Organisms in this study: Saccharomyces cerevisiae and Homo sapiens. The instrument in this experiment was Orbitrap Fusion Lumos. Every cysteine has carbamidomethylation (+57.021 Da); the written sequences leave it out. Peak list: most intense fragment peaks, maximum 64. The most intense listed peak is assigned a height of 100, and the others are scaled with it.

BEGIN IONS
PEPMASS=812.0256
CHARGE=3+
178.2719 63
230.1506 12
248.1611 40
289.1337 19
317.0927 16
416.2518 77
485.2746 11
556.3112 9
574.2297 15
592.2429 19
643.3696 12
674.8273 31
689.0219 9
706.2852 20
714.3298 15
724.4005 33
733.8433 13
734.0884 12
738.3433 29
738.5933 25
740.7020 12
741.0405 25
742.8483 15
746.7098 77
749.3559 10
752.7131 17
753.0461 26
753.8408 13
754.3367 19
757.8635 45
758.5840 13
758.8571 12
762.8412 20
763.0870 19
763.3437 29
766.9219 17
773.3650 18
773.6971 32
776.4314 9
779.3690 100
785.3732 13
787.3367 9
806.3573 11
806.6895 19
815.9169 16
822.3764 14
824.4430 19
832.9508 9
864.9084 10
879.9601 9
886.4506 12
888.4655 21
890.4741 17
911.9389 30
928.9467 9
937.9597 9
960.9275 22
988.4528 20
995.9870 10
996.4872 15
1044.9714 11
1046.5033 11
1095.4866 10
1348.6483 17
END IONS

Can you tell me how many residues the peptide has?
It has 21 residues.

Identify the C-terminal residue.
K = lysine.

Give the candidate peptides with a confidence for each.
SSCKENPFNRKPS(+79.97)PAAS(+79.97)PATK
Est. probability: 0.99

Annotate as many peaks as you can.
{"230.1506": "y2-18", "248.1611": "y2", "289.1337": "int. CK", "317.0927": "b3-18", "416.2518": "y4", "485.2746": "y5-98", "556.3112": "y6-98", "574.2297": "b5-18", "592.2429": "b5", "643.3696": "int. PFNRK", "674.8273": "b11(2+)", "706.2852": "b6", "724.4005": "y8-98", "757.8635": "b13-98(2+)", "779.3690": "p-98(3+)", "806.3573": "p-17(3+)", "806.6895": "p-17(3+) isotope", "815.9169": "y15-98(2+)", "822.3764": "y8", "864.9084": "y15(2+)", "960.9275": "b17-98(2+)", "988.4528": "y10-98", "1044.9714": "b19-98(2+)", "1348.6483": "b11"}

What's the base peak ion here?
You are looking at p-98(3+) at m/z 779.3690, which corresponds to the whole peptide after loss of phosphoric acid.

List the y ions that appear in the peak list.
y2, y4, y8 and y15.